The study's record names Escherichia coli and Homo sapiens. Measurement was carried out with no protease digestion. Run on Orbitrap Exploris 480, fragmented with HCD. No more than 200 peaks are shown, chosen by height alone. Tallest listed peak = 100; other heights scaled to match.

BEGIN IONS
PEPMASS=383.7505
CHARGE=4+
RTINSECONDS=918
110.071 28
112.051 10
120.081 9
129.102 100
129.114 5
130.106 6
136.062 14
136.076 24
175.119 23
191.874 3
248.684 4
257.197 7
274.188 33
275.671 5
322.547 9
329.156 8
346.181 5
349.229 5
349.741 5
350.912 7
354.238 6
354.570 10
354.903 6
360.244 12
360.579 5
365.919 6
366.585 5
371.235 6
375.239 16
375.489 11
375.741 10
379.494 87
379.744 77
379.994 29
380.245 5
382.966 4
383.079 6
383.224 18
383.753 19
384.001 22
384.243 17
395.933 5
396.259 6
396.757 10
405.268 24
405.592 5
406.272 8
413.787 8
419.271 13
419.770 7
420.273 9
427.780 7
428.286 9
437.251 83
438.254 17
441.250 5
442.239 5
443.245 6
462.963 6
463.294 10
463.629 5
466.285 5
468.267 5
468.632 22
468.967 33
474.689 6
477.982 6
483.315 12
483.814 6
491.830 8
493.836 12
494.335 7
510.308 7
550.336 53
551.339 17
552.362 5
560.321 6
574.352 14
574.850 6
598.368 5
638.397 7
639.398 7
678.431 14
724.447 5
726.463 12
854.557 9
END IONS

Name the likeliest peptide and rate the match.
1) KKKKNNIKLYVR, probability 0.99

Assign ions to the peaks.
b2++	129.10
prec-NH3++++	379.49
y3	437.25
prec-NH3++++ M+1	379.74
y4	550.34
y2	274.19
y11+++ M+1	468.97
prec-NH3++++ M+2	379.99
immonium Y	136.08
y1	175.12
prec++++ M+1	384.00
y11+++	468.63
prec++++	383.75
y4 M+1	551.34
y3 M+1	438.25
y9++	574.35
y5	678.43
b7-NH3++	419.27
b8-NH3++	483.32
b7	854.56
b8++	491.83
b7-NH3++ M+1	419.77
y8++	510.31
b7++	427.78
b2	257.20
y10++	638.40
b6++	371.24
y6++	396.26
y9++ M+1	574.85
b9+++	365.92
b8-NH3++ M+1	483.81
immonium R	129.11
b6-NH3	724.45
y4++	275.67
prec-NH3++++ M+3	380.25
b4-NH3++	248.68

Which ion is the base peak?
The ion at m/z 129.102 is b2++, corresponding to the first 2 residues (KK), charge 2+.

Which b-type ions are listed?
b2, b6, b7, b8 and b9.